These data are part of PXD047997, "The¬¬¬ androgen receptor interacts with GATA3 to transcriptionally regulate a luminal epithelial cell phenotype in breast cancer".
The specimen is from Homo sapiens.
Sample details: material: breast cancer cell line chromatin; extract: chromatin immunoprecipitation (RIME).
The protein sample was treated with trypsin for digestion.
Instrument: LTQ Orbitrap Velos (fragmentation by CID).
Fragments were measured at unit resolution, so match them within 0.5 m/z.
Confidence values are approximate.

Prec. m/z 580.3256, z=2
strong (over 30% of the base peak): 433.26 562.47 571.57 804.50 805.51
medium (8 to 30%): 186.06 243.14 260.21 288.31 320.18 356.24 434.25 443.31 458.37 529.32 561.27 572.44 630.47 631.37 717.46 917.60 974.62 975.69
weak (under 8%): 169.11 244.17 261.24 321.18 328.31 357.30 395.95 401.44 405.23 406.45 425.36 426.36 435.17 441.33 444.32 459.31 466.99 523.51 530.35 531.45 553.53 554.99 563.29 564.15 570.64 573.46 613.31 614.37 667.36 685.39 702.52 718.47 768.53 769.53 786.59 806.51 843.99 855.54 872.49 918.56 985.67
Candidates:
1) NAGLSSTAGLLR (confidence 99%)
Mods: none
Monoisotopic mass: 1158.6357 Da
Precursor mass error: +0.8 ppm
Bond coverage: 10 of 11
From protein: Transcription factor JunB (JUNB, P17275)
Protein positions: 307-318
Precursor neutral mass: 1158.637 Da
Specificity: one end was not made by the enzyme
Residues whose order the peaks leave open: N1-A2
Fragment matches:
804.50	y8
571.57	precursor-H2O++
805.51	y8 iso1
356.24	b4
974.62	y10
458.37	y4
717.46	y7
243.14	b3
529.32	y5
443.31	b5
975.69	y10 iso1
630.47	y6
186.06	b2
288.31	y2
631.37	b7
917.60	y9
530.35	b6
328.31	a4
718.47	y7 iso1
685.39	b8-NH3
357.30	b4 iso1
702.52	b8
614.37	b7-NH3
872.49	b10
918.56	y9 iso1
985.67	b11
401.44	y3
426.36	b5-NH3
531.45	b6 iso1
613.31	b7-H2O
444.32	b5 iso1
441.33	y4-NH3
169.11	b2-NH3
425.36	b5-H2O
786.59	y8-H2O
855.54	b10-NH3